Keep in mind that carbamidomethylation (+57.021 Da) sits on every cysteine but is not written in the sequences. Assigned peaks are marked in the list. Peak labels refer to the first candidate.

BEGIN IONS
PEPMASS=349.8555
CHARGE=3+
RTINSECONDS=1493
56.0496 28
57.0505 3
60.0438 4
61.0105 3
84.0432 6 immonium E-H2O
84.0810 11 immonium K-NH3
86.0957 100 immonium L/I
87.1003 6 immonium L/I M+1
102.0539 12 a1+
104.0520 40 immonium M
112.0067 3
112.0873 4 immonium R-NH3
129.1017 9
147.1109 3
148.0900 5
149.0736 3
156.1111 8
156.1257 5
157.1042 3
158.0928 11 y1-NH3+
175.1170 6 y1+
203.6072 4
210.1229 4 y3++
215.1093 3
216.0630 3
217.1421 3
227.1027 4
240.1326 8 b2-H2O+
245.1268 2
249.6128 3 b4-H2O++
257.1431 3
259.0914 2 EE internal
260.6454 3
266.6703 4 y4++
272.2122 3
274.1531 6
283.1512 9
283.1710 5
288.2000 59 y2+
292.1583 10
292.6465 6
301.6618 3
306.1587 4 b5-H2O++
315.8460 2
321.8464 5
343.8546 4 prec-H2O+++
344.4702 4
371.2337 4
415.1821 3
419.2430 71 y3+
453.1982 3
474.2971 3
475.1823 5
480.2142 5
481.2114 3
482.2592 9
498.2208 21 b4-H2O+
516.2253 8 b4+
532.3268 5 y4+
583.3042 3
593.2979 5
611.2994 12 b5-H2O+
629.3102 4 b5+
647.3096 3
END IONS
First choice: EKEELMLR (tentative)
Neutral mass: 1046.545 Da

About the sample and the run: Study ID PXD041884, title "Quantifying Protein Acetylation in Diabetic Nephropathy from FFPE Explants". Taxonomy: Homo sapiens. Experimental condition: material: kidney explant tissue (formalin-fixed paraffin-embedded); clinical group: non-diabetic control. The protease used was trypsin. Spectra from 6550 iFunnel Q-TOF LC/MS, fragmentation method CID.